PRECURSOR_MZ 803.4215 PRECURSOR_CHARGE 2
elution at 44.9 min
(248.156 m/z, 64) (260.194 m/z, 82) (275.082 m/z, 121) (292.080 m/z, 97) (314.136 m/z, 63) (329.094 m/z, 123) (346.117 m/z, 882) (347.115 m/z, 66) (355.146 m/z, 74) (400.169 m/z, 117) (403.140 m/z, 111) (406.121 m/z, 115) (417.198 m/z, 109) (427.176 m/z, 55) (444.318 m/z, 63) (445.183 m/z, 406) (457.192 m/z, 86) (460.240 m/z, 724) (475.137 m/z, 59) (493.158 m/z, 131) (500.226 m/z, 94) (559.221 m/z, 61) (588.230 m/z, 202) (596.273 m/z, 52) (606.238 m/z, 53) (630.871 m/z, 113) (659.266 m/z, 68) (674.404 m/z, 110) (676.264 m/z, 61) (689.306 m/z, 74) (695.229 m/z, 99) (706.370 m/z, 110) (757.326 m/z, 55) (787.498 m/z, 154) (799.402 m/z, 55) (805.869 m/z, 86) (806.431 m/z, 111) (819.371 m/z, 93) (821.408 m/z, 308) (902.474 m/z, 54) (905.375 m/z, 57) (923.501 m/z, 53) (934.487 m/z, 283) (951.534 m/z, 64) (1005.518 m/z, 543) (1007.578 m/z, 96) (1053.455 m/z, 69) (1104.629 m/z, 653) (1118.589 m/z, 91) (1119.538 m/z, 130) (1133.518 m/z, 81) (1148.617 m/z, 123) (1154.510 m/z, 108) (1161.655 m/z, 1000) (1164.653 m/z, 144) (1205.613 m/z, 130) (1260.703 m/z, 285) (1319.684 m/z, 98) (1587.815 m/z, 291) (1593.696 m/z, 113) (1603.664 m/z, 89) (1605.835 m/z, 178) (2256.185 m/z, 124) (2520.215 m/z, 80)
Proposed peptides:
1. C(+57.02)NAVGPGYIETALLK 99%
Modifications: carbamidomethylation on C1
Molecular formula: C71H116N18O22S
Mass error: +3.2 ppm
Explained intensity: 41%
Neutral mass: 1604.828 Da
Peak identities:
260.194 y2
444.318 y4
674.404 y6
787.498 y7
1007.578 y9
1104.629 y10
1161.655 y11
1260.703 y12
630.871 y12^2
275.082 b2
346.117 b3
445.183 b4
329.094 b3-NH3
427.176 b4-H2O
1605.835 precursor

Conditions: Species of origin: Flavobacterium johnsoniae. The protease here was trypsin. The peptides were measured on timsTOF Pro.